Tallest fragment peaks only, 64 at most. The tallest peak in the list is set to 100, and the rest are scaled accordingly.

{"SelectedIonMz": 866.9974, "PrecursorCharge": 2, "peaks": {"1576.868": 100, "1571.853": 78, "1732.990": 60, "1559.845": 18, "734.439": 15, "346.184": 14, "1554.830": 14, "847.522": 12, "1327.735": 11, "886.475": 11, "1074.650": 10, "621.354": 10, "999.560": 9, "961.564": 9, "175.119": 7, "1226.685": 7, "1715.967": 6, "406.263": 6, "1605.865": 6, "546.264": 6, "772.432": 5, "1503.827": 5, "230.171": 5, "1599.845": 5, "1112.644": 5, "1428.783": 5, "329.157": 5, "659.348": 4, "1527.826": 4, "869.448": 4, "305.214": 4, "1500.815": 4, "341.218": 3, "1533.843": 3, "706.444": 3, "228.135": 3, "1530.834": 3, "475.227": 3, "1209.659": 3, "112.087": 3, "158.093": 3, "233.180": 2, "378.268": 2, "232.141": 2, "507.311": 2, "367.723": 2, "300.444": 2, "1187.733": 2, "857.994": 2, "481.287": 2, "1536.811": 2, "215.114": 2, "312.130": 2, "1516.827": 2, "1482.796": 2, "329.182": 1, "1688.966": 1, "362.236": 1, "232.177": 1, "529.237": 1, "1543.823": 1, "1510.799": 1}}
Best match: [TMTpro]-TTNLINLLAENGR
P(correct): 0.99
Runners-up: none
Modified residues: a TMTpro tag on the N-terminus | Theoretical neutral mass: 1731.9804 Da | Error: -0.1 ppm | Bonds covered: 12 of 12 | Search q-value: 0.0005 | Source protein: ATP synthase peripheral stalk subunit OSCP, mitochondrial (ATP5PO, P48047) | Position in protein: 105-117 | Precursor neutral mass: 1731.980 Da | Specificity: one end was not made by the enzyme | Order taken from the database: none
Ions assigned: 175.119 y1, 232.141 y2, 346.184 y3, 475.227 y4, 546.264 y5, 659.348 y6, 772.432 y7, 886.475 y8, 999.560 y9, 1112.644 y10, 1226.685 y11, 1327.735 y12, 406.263 b1, 507.311 b2, 621.354 b3, 734.439 b4, 847.522 b5, 961.564 b6, 1074.650 b7, 1187.733 b8, 158.093 y1-NH3, 215.114 y2-NH3, 329.157 y3-NH3, 529.237 y5-NH3, 869.448 y8-NH3, 1209.659 y11-NH3, 378.268 a1, 706.444 a4, 857.994 prec-H2O++, 1732.990 prec, 329.182 int(TNL), 341.218 int(NLI), 112.087 imm R-NH3, 305.214 intact tag

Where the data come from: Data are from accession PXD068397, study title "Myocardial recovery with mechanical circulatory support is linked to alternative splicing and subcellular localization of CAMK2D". Sample source (organism): Homo sapiens. Protease: trypsin. Instrument used: Q Exactive HF-X. Multiply charged fragments may be listed at their singly charged m/z, since the data were charge-deconvoluted.